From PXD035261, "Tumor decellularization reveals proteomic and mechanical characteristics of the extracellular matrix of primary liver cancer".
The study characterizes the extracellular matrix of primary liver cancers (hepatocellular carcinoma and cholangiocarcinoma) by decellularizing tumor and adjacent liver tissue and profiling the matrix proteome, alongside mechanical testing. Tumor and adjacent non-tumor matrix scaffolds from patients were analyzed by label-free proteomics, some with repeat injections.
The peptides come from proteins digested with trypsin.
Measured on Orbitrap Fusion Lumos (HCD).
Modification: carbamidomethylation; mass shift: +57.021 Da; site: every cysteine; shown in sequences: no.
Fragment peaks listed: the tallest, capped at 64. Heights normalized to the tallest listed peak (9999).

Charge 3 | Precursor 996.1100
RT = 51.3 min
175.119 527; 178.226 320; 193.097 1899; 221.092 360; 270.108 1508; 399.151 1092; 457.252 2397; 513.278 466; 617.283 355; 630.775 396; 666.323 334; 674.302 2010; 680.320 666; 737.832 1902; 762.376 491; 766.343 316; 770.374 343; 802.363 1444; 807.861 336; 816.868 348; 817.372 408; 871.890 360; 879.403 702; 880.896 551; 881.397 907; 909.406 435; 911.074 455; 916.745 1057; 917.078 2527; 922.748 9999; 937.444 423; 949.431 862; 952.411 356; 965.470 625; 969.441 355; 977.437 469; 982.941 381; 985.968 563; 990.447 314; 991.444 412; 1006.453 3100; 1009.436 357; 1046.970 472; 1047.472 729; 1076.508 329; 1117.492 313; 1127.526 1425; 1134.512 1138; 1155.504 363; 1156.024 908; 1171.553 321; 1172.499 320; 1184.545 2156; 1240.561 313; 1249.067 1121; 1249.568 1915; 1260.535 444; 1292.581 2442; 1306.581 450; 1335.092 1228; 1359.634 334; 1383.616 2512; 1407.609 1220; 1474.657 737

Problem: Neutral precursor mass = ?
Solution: The expression (m/z − 1.00728) × 3 evaluates to 2985.308 Da.

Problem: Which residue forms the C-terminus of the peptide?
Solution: Arginine, i.e. R.

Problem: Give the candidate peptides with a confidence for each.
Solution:
1. GYPGDEGGPGERGPPGVN(deam)GTQGFQGCPGQR	0.98

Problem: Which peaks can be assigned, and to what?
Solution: 922.748 [y28(3+)], 1006.453 [y9], 1383.616 [y28(2+)], 1292.581 [y12], 457.252 [y4], 1184.545 [y24(2+)], 674.302 [y6], 1249.568 [y25(2+) isotope], 193.097 [a2], 270.108 [int PGD], 802.363 [y7], 1127.526 [y22(2+)], 1335.092 [y27(2+)], 1407.609 [y13], 1134.512 [y10], 1249.067 [y25(2+)], 399.151 [int PGDE], 949.431 [y8], 879.403 [y17(2+)], 985.968 [y19(2+)], 175.119 [y1], 1306.581 [y26(2+)], 221.092 [b2], 617.283 [y5], 1172.499 [b12], 1117.492 [y10-NH3], 1240.561 [y25-NH3(2+)]